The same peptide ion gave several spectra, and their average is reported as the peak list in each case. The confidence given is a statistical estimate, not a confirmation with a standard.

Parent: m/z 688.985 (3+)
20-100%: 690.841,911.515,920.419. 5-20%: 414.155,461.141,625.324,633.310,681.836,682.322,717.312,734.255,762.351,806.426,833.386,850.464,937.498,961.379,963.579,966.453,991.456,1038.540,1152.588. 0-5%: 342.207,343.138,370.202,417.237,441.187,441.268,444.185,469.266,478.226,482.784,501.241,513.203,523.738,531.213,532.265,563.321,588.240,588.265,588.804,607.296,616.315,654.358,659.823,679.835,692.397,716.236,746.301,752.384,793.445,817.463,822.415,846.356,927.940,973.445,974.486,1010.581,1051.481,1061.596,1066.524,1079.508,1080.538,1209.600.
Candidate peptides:
- VQC[+57.0215]LSEEDIASAETDLER, 99%
PTMs: carbamidomethylation on C3; Molecular formula: C83H137N23O36S; Theoretical neutral mass: 2063.9317 Da; Share of listed intensity explained: 25%
Ion assignments: 417.237 = y3, 461.141 = internal SEED, 501.241 = b4, 532.265 = y4, 588.265 = b5, 633.310 = y5, 717.312 = b6, 762.351 = y6, 833.386 = y7, 846.356 = b7, 920.419 = y8, 961.379 = b8, 973.445 = y9-H2O, 991.456 = y9

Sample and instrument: The sample derives from Zea mays. Fragmentation was done with CID.